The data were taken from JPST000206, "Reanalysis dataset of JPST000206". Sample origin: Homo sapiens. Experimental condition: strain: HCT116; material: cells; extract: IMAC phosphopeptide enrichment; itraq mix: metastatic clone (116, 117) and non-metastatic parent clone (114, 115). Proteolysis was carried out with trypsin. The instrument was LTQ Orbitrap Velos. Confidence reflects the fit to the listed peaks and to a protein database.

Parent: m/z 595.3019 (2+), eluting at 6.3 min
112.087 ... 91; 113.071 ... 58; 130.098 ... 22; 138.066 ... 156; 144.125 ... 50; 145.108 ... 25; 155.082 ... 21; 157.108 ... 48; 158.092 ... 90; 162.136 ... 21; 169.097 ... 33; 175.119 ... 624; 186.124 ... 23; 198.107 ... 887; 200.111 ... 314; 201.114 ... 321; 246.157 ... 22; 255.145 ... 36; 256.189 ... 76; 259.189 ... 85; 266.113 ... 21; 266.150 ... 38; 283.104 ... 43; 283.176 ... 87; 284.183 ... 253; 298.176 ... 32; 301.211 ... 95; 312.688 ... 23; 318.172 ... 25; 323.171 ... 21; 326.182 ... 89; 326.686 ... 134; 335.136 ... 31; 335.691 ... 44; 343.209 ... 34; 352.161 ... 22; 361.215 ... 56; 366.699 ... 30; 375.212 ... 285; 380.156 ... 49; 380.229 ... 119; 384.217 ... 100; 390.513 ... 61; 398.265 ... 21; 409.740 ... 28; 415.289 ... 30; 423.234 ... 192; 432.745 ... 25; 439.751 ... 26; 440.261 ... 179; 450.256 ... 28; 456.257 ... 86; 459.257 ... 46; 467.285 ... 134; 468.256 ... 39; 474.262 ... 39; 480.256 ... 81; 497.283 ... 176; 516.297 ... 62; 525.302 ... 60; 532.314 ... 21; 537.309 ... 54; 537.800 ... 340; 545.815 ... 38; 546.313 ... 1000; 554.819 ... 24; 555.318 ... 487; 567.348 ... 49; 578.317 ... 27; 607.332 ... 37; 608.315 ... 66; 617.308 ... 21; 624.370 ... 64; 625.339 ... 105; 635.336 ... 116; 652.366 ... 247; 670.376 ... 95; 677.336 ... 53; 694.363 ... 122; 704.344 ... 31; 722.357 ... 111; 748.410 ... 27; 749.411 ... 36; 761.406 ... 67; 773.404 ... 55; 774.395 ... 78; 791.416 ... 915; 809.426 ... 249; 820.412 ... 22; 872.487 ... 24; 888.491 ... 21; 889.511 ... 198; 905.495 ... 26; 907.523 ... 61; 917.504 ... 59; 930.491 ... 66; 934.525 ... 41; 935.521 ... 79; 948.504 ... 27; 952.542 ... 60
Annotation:
ion	m/z
y1	175.119
y2	246.157
y3	343.209
y4	440.261
y5	497.283
y6	625.339
b1	301.211
b2	398.265
y1-H2O	157.108
y1-NH3	158.092
y3-NH3	326.182
y4-NH3	423.234
y5-NH3	480.256
y6-NH3	608.315
y7-H3PO4	694.363
y8-H3PO4	791.416
b3-H3PO4	467.285
b4-H3PO4^2	298.176
b5-H3PO4	652.366
b5-H3PO4^2	326.686
b6-H3PO4	749.411
b6-H3PO4^2	375.212
b8-H3PO4	917.504
b8-H3PO4^2	459.257
precursor-H3PO4^2	546.313
internal GP	155.082
internal PA	169.097
internal PPA	266.150
internal GPPA	323.171
imm(R-NH3)	112.087
whole tag	145.108
Assignment: [iTRAQ4plex]-RPS[Phospho]QGPPAR [confident]
Monoisotopic mass: 1188.5887 Da; Share of listed intensity explained: 45%; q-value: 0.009; Species: Homo sapiens; Residues whose order the peaks leave open: none